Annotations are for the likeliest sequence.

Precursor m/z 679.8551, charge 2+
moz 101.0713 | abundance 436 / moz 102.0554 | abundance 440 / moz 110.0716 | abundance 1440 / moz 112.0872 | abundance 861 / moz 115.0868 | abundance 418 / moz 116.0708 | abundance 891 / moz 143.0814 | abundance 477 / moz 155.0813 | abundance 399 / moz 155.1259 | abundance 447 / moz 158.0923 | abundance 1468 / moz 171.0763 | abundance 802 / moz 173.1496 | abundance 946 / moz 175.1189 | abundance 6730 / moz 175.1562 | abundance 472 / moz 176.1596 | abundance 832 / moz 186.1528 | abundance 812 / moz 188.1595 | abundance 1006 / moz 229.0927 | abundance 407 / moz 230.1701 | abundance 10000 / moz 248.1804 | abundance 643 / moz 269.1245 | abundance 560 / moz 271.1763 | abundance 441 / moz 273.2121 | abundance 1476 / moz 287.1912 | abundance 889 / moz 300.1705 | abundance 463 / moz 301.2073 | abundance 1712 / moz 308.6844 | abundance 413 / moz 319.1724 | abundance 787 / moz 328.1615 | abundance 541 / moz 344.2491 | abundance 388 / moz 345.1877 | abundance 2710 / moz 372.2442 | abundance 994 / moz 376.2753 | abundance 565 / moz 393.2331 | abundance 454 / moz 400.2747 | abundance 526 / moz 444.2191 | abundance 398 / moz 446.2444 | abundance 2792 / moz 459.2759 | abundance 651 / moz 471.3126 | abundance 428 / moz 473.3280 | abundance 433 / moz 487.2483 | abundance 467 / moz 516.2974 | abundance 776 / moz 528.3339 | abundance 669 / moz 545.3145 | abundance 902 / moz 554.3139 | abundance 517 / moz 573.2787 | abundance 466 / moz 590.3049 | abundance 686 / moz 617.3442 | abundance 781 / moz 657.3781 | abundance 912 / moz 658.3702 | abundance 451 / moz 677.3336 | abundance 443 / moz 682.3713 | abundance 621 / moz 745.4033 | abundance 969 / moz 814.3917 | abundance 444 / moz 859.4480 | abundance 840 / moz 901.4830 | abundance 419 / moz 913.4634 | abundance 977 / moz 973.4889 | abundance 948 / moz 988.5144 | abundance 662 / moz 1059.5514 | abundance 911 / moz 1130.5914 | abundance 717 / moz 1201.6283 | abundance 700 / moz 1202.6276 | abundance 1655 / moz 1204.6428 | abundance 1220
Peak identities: 175.1189 is y1, 590.3049 is y5, 677.3336 is y6, 814.3917 is y7, 913.4634 is y8, 446.2444 is b2, 545.3145 is b3, 682.3713 is b4, 158.0923 is y1-NH3, 573.2787 is y5-NH3, 269.1245 is int PGN, 110.0716 is imm. H, 112.0872 is imm. R-NH3, 230.1701 is intact tag
Interpretation: [+229.1629]-TDVHSPGNFR, firm
Chemical formula: C56[13C]4H92N17[15N]O18
Monoisotopic mass: 1357.6942 Da
Precursor mass error: +1.1 ppm
Matched intensity: 43%
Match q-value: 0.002
Species: Homo sapiens
Neutral mass: 1357.696 Da
Stretches of unproven order: T1-D2, P6-F9

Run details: Source organism: Homo sapiens. Recorded for this sample: run type: fraction series; material: corneal stroma tissue (surgical lenticule); clinical group: myopia; tmt channels: low myopia (3 pools) and high myopia (3 pools); fraction: fraction 5. For digestion, trypsin was used. MS2 spectra: HCD, acquired on Q Exactive.